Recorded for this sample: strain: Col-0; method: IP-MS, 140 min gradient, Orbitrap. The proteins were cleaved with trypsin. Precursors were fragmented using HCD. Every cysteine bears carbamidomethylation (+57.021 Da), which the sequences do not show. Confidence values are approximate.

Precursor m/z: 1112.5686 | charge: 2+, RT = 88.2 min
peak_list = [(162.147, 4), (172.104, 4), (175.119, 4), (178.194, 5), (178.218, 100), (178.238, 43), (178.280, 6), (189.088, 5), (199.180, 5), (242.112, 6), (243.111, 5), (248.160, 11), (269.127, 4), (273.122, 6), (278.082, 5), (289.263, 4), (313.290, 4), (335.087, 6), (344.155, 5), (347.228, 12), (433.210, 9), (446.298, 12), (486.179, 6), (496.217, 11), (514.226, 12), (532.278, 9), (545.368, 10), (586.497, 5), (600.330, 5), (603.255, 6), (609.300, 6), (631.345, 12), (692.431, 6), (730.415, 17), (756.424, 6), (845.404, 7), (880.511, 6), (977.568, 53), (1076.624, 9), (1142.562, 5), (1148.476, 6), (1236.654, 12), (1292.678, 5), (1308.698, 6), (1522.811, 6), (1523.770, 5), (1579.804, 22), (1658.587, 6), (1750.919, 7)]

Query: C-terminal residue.
K, lysine.

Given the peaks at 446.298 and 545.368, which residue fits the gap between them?
The gap equals 99.070 and corresponds to valine (V), which has a residue mass of 99.068.

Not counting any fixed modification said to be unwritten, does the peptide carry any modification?
The answer is no.

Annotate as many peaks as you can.
y2 (248.160), y3 (347.228), y4 (446.298), y5 (545.368), y6 (692.431), y8 (880.511), y9 (977.568), y10 (1076.624), y11 (1236.654), y15 (1522.811), y16 (1579.804), b2 (189.088), b3-H2O (242.112), b7-H2O (514.226), int(PSTF) (433.210), int(PSTFV) (532.278), int(PSTFVV) (631.345)

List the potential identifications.
1. STASGAGIGGGTACVPSTFVVVTK, probability 0.99

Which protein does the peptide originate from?
(thale cress) hypothetical protein (AT9943_LOCUS11890, A0A7G2ESJ9), residues 495 to 518; number of other genes with the same peptide: 5.

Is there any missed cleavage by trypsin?
Count: 0.